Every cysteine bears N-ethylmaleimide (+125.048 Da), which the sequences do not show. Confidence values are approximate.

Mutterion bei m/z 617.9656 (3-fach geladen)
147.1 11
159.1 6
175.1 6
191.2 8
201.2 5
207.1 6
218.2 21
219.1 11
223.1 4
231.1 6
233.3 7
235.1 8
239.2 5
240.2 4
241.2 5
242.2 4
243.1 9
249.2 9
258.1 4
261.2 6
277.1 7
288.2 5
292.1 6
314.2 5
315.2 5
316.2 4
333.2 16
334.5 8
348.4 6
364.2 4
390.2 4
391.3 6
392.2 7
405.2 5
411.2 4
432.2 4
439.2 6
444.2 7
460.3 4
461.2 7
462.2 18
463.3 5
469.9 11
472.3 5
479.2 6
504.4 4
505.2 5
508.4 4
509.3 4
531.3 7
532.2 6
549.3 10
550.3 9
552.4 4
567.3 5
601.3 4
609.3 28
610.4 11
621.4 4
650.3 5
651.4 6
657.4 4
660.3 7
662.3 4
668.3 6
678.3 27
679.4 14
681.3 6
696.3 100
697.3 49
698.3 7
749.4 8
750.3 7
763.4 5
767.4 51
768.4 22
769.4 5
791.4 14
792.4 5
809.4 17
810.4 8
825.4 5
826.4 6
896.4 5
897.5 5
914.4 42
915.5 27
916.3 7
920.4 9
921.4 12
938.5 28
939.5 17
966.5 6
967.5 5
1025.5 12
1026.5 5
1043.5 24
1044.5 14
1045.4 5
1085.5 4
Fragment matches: 147.1: y1 +K, 218.2: y2 +A, 333.2: y3 +D, 462.2: y4 +E, 609.3: y5 +F, 767.4: y7 +AS, 914.4: y8 +F, 1043.5: y9 +E, 258.1: b2 +(ac)-SK, 549.3: b5 +GYA, 809.4: b7 +FI, 938.5: b8 +E, 469.9: b8^2, 1085.5: b9 +F, 444.2: y4-H2O, 749.4: y7-H2O, 1025.5: y9-H2O, 460.3: b4-H2O, 531.3: b5-H2O, 791.4: b7-H2O, 920.4: b8-H2O, 921.4: b8-NH3, 678.3: b6-H2O or y6-H2O, 696.3: y6 or b6, 463.3: y4+i, 610.4: y5+i, 768.4: y7+i, 810.4: b7+i, 915.5: y8+i, 939.5: b8+i, 1026.5: y9-H2O+i, 1044.5: y9+i
Candidates:
1. (ac)-SKGYAFIEFASFEDAK [0.75]
Neutral mass: 1850.875 Da

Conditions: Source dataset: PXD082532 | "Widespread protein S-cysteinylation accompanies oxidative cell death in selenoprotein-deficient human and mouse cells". The study covers Homo sapiens and Mus musculus. Cleavage enzyme: trypsin. The spectra come from Orbitrap Fusion Lumos, and fragmentation was by HCD. MS2 resolution: low (0.5 m/z tolerance).